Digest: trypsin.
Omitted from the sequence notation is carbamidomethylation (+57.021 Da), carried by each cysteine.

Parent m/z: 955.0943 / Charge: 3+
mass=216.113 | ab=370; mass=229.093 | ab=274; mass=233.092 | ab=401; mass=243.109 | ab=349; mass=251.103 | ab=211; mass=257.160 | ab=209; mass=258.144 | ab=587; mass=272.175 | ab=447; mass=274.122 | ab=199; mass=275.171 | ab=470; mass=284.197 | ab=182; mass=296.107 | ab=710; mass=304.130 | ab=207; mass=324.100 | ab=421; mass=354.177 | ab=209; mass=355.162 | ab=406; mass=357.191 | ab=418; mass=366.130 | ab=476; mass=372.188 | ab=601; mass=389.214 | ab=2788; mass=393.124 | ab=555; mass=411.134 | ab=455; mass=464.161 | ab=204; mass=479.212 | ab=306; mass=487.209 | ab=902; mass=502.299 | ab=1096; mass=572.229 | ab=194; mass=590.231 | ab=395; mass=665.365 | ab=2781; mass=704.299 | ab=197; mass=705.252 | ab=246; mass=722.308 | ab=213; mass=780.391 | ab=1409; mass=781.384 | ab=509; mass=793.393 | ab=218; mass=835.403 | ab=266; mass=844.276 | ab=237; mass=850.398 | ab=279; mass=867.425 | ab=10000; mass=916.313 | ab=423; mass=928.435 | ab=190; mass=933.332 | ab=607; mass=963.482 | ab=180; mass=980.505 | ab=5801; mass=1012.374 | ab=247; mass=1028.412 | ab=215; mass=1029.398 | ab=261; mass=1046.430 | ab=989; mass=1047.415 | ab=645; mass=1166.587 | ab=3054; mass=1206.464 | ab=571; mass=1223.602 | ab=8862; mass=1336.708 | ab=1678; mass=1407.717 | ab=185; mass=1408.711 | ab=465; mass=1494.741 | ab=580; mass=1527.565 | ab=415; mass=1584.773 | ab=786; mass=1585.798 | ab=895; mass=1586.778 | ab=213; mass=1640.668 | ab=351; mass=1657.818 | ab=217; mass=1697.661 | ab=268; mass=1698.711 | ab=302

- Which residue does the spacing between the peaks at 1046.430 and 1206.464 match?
  The residue matching the gap of 160.034 is cysteine (C) with carbamidomethylation, residue mass 160.031.

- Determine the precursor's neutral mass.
  In daltons, 2862.261, from (m/z − 1.00728) × 3.

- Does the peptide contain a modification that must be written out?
  The answer is no.

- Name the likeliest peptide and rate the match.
  GKCEDDNNLCYSALGWISDYLNQK
Match confidence: firm

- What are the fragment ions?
  229.093 is b4-H2O^2, 233.092 is int(YS-H2O), 243.109 is int(NQ), 251.103 is int(YS), 257.160 is y2-H2O, 258.144 is y2-NH3, 274.122 is int(LC), 275.171 is y2, 296.107 is int(CY-CO), 324.100 is int(CY), 357.191 is int(LGW), 366.130 is int(SDY), 372.188 is y3-NH3, 389.214 is y3, 393.124 is int(CYS-H2O), 411.134 is int(CYS), 479.212 is int(ISDY), 502.299 is y4, 590.231 is b5, 665.365 is y5, 705.252 is b6, 780.391 is y6, 850.398 is y7-NH3, 867.425 is y7, 916.313 is b8-NH3, 933.332 is b8, 963.482 is y8-NH3, 980.505 is y8, 1028.412 is b9-H2O, 1029.398 is b9-NH3, 1046.430 is b9, 1166.587 is y9, 1206.464 is b10, 1223.602 is y10, 1336.708 is y11, 1407.717 is y12, 1494.741 is y13, 1527.565 is b13, 1640.668 is b14, 1657.818 is y14, 1697.661 is b15

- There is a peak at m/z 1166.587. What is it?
  What appears at m/z 1166.587 is y9, namely the last 9 residues (WISDYLNQK), charge 1+.

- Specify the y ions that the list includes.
  y2, y3, y4, y5, y6, y7, y8, y9, y10, y11, y12, y13 and y14.